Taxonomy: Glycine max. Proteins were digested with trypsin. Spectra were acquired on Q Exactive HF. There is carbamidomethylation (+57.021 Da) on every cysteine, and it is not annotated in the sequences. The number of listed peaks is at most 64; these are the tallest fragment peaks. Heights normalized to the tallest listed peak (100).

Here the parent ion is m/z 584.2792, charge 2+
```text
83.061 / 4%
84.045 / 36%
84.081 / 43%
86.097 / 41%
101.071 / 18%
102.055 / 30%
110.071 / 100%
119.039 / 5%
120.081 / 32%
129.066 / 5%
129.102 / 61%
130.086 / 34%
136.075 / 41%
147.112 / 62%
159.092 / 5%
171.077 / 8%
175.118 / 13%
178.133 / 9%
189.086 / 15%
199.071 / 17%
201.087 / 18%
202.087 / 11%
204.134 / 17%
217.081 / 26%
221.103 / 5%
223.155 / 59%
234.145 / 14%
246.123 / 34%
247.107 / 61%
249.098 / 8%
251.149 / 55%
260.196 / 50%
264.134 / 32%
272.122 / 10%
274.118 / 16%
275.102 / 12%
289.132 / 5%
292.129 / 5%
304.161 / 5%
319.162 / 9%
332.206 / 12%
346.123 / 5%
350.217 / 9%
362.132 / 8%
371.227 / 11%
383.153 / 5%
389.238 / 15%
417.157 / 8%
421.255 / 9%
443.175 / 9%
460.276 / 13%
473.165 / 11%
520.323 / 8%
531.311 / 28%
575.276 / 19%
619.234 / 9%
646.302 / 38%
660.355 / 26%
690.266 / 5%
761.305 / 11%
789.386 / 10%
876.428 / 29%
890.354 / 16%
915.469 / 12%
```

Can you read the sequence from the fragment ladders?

The 2+ precursor at m/z 584.2792 corresponds to a neutral mass of 1166.544 Da.

y-ion series, C-terminus onward, starting at 19.018 (water plus a proton):
y1 147.112: +128.094 = K
y2 260.196: +113.084 = L/I
y3 389.238: +129.042 = E
y4 460.276: +71.038 = A
y5 531.311: +71.035 = A
y6 660.355: +129.044 = E
y8 876.428: +216.073 = a gap consistent with D + T, or E + S
Last y ion to MH+: 291.12 = a gap consistent with Q + Y

Partial sequence: {291.12}{216.073}EAAELK. I and L are not distinguished.

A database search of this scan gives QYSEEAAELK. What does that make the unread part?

291.12 Da is QY, whose residues add up to 291.122.
216.073 Da is SE, whose residues add up to 216.075.
Peptide mass: 1166.546 Da (calculated).

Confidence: confident
Peaks accounted for: 84.045 [imm(E-H2O)] | 84.081 [imm(K-NH3)] | 86.097 [imm(L/I)] | 101.071 [a1] | 102.055 [imm(E)] | 129.102 [y1-H2O] | 130.086 [y1-NH3] | 136.075 [imm(Y)] | 147.112 [y1] | 260.196 [y2] | 264.134 [a2] | 272.122 [EAA internal] | 274.118 [b2-H2O] | 275.102 [b2-NH3] | 292.129 [b2] | 346.123 [SEE internal] | 362.132 [b3-NH3] | 371.227 [y3-H2O] | 389.238 [y3] | 460.276 [y4] | 531.311 [y5] | 575.276 [precursor-H2O(2+)] | 619.234 [b5-H2O] | 660.355 [y6] | 690.266 [b6-H2O] | 761.305 [b7-H2O] | 876.428 [y8] | 890.354 [b8-H2O]
Likely also present: HLVAVPTEDGK, charge 2, m/z 583.31; its peaks: 204.134 [y2] | 251.149 [b2] | 319.162 [y3] | 350.217 [b3] | 421.255 [b4] | 520.323 [b5] | 646.302 [y6]